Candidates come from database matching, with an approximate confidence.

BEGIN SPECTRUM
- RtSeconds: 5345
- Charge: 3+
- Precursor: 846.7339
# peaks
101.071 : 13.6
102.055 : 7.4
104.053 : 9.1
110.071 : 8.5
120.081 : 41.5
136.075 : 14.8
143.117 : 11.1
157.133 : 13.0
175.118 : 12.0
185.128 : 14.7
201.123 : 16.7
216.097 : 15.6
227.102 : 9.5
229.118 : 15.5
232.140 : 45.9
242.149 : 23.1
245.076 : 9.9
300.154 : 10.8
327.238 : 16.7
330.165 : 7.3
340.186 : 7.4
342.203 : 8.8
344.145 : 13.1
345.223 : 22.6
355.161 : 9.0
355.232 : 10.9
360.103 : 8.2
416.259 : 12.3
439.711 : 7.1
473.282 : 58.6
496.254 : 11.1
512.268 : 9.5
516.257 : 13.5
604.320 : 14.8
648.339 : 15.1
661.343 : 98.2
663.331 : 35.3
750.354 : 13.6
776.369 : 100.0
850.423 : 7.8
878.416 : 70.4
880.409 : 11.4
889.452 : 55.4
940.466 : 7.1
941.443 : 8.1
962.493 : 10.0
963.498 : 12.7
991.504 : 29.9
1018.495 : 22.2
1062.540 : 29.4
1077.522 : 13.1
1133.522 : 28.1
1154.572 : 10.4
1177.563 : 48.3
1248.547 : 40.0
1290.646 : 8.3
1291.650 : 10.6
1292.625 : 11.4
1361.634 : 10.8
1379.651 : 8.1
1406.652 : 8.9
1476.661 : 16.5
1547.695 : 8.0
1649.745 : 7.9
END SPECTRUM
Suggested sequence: VREMFSQLADLDDELDGMGAIGR [very high, 99%]
Modified residues: none
Theoretical neutral mass: 2537.1890 Da
Error: -3.6 ppm
Share of listed intensity explained: 83%
Cleavages seen: 19 of 22
Protein: Microtubule-actin cross-linking factor 1, isoforms 1/2/3/4/5 (MACF1, Q9UPN3)
Order not fixed by the main ion series: V1-M4
Fragment ions: imm. Q 101.071, imm. E 102.055, imm. M 104.053, b2-NH3^2+ 120.081, int LA-CO 157.133, y1 175.118, int LA 185.128, int DL-CO 201.123, int SQ 216.097, int DL 229.118, y2 232.140, int QL 242.149, int DE 245.076, int LAD 300.154, int DLD 344.145, y3 345.223, int DDE 360.103, y4 416.259, b7^2+ 439.711, y5 473.282, b8^2+ 496.254, b4 516.257, y6 604.320, y7 661.343, b5 663.331, b6 750.354, y8 776.369, a7 850.423, b7 878.416, y9 889.452, a8 963.498, b8 991.504, y10 1018.495, b9 1062.540, y11 1133.522, b10 1177.563, y12 1248.547, b11 1290.646, b11 isotope 1291.650, y13 1361.634, y14 1476.661, y15 1547.695, b14 1649.745

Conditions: The material is from Homo sapiens. The sample: extract: whole proteome; method: triplex SILAC (light/medium/heavy), basic reversed-phase fractionation, Q Exactive; silac mix: light lenalidomide 1 uM, medium lenalidomide 10 uM, heavy DMSO; fraction: 11. Proteins were cut into peptides with trypsin. Ions fragmented via HCD.